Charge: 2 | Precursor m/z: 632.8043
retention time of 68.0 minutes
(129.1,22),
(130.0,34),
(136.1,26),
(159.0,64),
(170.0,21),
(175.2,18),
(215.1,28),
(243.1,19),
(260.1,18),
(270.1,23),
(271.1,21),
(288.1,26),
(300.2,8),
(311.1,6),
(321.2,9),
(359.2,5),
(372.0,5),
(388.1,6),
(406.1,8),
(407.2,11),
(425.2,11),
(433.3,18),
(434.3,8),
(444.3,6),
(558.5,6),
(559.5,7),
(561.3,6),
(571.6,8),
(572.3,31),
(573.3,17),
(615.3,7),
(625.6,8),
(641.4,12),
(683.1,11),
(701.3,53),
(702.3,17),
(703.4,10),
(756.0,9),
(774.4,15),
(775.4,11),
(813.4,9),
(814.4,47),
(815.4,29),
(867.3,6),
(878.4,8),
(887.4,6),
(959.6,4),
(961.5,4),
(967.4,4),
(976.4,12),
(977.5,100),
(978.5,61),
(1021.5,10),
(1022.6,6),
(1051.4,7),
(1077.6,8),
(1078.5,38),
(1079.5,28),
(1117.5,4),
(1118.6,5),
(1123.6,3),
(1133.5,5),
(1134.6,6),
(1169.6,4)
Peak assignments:
m/z 175.2: y1
m/z 425.2: y3
m/z 572.3: y4
m/z 701.3: y5
m/z 814.4: y6
m/z 977.5: y7
m/z 1078.5: y8
m/z 288.1: b2
m/z 407.2: y3-H2O
m/z 959.6: y7-H2O
m/z 270.1: b2-H2O
m/z 433.3: b3-H2O
m/z 260.1: a2
m/z 136.1: imm. Y
m/z 702.3: y5 M+1
m/z 815.4: y6 M+1
m/z 978.5: y7 M+1
m/z 1079.5: y8 M+1
Top candidate: WTYLEFYSR
Confidence: high
Mods: none | Chemical formula: C62H81N13O16 | Calculated monoisotopic mass: 1263.5924 Da | Bonds covered: 7 of 8 | Source protein: Unconventional myosin-Va (Myo5c, E9Q1F5) | Location: 690-698 | Stretches of unproven order: Y7-S8

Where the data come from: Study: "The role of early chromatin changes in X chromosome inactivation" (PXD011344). Taxonomy: Mus musculus. Recorded for this sample: strain: TX1072 female embryonic stem cell line or derived clone; material: embryonic stem cell nuclear extract; extract: anti-FLAG immunoprecipitation, on-bead digest. The peptides result from digestion with trypsin. Instrument: Orbitrap Fusion, HCD. Fragments were measured at unit resolution, so match them within 0.5 m/z.